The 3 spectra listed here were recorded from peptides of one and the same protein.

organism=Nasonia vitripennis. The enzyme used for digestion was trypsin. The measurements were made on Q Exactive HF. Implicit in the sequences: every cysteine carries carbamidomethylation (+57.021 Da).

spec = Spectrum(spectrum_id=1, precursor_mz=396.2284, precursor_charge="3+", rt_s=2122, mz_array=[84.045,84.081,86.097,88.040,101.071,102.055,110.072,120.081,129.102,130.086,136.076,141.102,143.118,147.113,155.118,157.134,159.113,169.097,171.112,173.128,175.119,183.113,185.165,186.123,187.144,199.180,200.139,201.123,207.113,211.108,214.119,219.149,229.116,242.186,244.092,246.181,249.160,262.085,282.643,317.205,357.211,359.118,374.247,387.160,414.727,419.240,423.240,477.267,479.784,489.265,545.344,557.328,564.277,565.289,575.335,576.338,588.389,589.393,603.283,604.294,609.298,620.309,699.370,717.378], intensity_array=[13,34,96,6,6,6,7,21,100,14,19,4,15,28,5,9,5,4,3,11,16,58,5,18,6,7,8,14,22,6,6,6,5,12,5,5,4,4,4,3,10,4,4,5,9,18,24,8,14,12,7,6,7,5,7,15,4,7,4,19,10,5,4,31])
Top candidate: EVLKLDDQVK [0.99]
Assignments:
- y1, 147.113
- y2, 246.181
- y4, 489.265
- y5, 604.294
- y6, 717.378
- y7++, 423.240
- y8++, 479.784
- b2, 229.116
- y1-H2O, 129.102
- y1-NH3, 130.086
- y3-NH3, 357.211
- y6-H2O, 699.370
- y7-NH3++, 414.727
- b2-H2O, 211.108
- a1, 102.055
- a2, 201.123
- int(DDQ), 359.118
- Imm-E-H2O, 84.045
- Imm-K-NH3, 84.081
- Imm-L/I, 86.097
- Imm-D, 88.040
- Imm-Q, 101.071

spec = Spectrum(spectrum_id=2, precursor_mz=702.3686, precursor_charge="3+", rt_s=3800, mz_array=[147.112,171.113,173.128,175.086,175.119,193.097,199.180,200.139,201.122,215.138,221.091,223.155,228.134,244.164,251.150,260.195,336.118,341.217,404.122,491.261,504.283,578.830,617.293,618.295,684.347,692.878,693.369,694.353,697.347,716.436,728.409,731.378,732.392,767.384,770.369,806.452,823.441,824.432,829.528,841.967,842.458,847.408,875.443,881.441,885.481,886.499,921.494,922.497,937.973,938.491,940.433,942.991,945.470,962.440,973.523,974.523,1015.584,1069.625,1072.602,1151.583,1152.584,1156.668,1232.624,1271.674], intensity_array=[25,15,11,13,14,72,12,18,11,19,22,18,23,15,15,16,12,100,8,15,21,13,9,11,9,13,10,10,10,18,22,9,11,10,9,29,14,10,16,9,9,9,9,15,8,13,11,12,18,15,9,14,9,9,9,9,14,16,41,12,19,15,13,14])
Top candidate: GYDSAGVALDSPDGKDIAIIK [0.90]
Assignments:
- y1, 147.112
- y2, 260.195
- y10, 1069.625
- y11, 1156.668
- y11++, 578.830
- y12, 1271.674
- y13++, 692.878
- y14++, 728.409
- y16++, 806.452
- y17++, 841.967
- y18++, 885.481
- y19++, 942.991
- b2, 221.091
- b3, 336.118
- a2, 193.097
- int(AGV), 228.134
Apparently also in the isolation window: GLCGGEIVIYPPK (2+, m/z 701.87): b2 171.113, y2 244.164, y3 341.217, y4 504.283, y6 716.436, y9 1015.584, y10 1072.602, y11 1232.624

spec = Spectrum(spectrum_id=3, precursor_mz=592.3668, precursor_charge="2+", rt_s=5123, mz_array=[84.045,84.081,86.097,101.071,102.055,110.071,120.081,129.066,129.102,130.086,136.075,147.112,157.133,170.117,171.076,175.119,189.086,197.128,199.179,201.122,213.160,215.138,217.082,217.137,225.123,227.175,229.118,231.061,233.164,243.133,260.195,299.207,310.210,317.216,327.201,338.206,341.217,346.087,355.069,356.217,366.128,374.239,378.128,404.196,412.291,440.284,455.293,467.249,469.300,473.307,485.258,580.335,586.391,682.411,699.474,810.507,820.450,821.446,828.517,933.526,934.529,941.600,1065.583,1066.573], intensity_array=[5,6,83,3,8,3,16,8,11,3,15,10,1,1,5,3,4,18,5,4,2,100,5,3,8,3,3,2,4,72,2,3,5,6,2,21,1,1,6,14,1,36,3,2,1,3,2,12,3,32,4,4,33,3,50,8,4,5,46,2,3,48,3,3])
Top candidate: EILELLVGGLK [0.99]
Assignments:
- y1, 147.112
- y2, 260.195
- y3, 317.216
- y4, 374.239
- y5, 473.307
- y6, 586.391
- y7, 699.474
- y8, 828.517
- y9, 941.600
- b2, 243.133
- b3, 356.217
- b4, 485.258
- y1-H2O, 129.102
- y1-NH3, 130.086
- y3-H2O, 299.207
- b2-H2O, 225.123
- b3-H2O, 338.206
- b4-H2O, 467.249
- b5-H2O, 580.335
- a1, 102.055
- a2, 215.138
- int(IL-CO), 199.179
- int(LV), 213.160
- int(IL), 227.175
- int(LVGG), 327.201
- int(ILEL), 469.300
- Imm-E-H2O, 84.045
- Imm-K-NH3, 84.081
- Imm-L/I, 86.097

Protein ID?
glutamine--fructose-6-phosphate transaminase (isomerizing) (100122547, A0A7M7IND0).

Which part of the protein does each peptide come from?
EILELLVGGLK (18-28), GYDSAGVALDSPDGKDIAIIK (34-54), EVLKLDDQVK (530-539).

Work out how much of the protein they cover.
The covered part amounts to 42 of 692 residues (6%).